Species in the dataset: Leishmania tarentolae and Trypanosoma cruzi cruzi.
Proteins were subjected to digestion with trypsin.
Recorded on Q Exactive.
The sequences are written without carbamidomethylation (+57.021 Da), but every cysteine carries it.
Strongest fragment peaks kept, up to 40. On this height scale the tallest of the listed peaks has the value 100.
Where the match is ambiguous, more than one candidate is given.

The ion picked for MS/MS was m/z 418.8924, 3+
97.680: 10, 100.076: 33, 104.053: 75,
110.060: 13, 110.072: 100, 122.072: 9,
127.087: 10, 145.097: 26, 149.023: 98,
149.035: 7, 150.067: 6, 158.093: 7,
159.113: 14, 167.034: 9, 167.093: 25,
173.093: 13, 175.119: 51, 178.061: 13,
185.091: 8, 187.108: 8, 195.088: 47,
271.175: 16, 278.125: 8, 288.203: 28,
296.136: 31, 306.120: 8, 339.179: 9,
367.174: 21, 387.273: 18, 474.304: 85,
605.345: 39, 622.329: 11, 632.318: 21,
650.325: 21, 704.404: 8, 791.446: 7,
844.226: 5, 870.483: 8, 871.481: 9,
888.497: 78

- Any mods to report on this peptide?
  None.

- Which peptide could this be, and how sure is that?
  ATGHPSVMSVLR
Assignment confidence: high

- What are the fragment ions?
  imm(H) (110.072); y4 (474.304); y8 (888.497); imm(M) (104.053); y1 (175.119); internal GH (195.088); y5 (605.345); internal TGH (296.136); y2 (288.203); a2 (145.097); internal GH-CO (167.093); b4 (367.174); b7-H2O (632.318); b7 (650.325); y3 (387.273); y2-NH3 (271.175); internal SV-CO (159.113); b2 (173.093); a7 (622.329); a4 (339.179); y8-NH3 (871.481); internal PS (185.091); y8-H2O (870.483); internal TGH-H2O (278.125); y6 (704.404); internal SV (187.108); y7 (791.446); y1-NH3 (158.093)

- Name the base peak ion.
  That peak, m/z 110.072, is imm(H): the immonium ion of histidine.

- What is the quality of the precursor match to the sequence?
  A theoretical m/z of 418.8923 puts the error at +0.3 ppm.